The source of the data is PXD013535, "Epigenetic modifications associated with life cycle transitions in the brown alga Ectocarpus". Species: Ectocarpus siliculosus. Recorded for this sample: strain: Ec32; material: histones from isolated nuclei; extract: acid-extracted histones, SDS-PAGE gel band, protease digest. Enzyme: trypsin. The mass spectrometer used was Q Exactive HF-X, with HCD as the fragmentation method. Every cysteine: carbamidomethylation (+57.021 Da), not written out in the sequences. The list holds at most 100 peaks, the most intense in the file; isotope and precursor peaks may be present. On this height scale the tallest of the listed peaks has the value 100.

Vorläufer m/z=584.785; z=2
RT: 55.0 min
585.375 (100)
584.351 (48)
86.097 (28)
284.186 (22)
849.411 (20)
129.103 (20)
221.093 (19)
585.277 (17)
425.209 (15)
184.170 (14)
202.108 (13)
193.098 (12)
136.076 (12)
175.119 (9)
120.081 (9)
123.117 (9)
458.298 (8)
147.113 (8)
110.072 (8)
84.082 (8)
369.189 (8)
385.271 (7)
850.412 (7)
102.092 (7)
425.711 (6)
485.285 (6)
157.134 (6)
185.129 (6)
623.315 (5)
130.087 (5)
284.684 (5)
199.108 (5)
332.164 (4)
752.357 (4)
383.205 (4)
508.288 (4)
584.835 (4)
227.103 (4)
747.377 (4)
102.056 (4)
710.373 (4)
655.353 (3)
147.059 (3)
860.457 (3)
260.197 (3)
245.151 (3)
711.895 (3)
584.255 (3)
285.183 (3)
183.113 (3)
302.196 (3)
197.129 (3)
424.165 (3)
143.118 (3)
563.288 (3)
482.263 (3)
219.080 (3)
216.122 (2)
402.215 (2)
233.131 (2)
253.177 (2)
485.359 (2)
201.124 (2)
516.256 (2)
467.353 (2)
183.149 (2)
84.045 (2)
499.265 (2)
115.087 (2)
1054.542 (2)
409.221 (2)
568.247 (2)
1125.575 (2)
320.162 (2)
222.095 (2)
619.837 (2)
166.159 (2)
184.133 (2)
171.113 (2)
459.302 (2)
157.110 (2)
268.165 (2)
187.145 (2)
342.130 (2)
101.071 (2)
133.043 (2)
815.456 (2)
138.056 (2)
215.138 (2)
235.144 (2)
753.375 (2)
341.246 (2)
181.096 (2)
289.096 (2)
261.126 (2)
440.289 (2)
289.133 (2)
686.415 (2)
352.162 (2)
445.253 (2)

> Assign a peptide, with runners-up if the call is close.
GYVPEDVSFR
Est. probability: 0.99

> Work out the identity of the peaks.
84.05 (imm E-H2O); 102.06 (imm E); 120.08 (imm F); 136.08 (imm Y); 157.11 (y1-H2O); 175.12 (y1); 193.10 (a2); 221.09 (b2); 222.10 (b2 iso1); 320.16 (b3); 342.13 (internal-PED); 409.22 (y3); 425.21 (y7^2); 425.71 (y7^2 iso1); 508.29 (y4); 623.32 (y5); 752.36 (y6); 849.41 (y7); 850.41 (y7 iso1)
Another precursor seems to contribute: IAM[+15.9949]LAIAGHLTQQNTR (3+), giving 185.13 (b2); 332.16 (b3); 747.38 (y6); 860.46 (y7); 1054.54 (y9); 1125.58 (y10)